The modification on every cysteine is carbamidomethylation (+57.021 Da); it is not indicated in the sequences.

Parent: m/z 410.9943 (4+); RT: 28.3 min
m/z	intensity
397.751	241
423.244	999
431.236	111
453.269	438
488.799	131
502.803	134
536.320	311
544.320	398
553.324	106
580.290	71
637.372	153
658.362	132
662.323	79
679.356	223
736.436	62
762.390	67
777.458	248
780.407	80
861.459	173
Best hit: ILVKEGHQVTLFTR, probability 0.90
Mods: none
Calculated mass: 1639.9410 Da
Mass error: +4.3 ppm
Explained intensity: 48%
Backbone bonds with an ion: 5 of 13
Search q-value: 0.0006
Marked peaks:
397.751	241	n/a
423.244	999	n/a
431.236	111	n/a
453.269	438	b8++
488.799	131	n/a
502.803	134	b9++
536.320	311	y4
544.320	398	b10-H2O++
553.324	106	b10++
580.290	71	n/a
637.372	153	y5
658.362	132	y11++
662.323	79	n/a
679.356	223	n/a
736.436	62	y6
762.390	67	n/a
777.458	248	b7
780.407	80	n/a
861.459	173	n/a

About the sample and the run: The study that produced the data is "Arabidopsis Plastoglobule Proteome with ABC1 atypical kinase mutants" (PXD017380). Taxonomy: Arabidopsis thaliana. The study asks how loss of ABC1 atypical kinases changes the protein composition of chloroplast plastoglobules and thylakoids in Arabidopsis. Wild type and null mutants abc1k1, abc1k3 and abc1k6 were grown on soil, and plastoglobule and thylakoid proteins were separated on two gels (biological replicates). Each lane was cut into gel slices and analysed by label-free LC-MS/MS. Experimental condition: strain: Col-0; time: 2.5 weeks growth; medium: soil, 16 hour photoperiod. Proteins were cut into peptides with trypsin. The mass spectrometer was Q Exactive.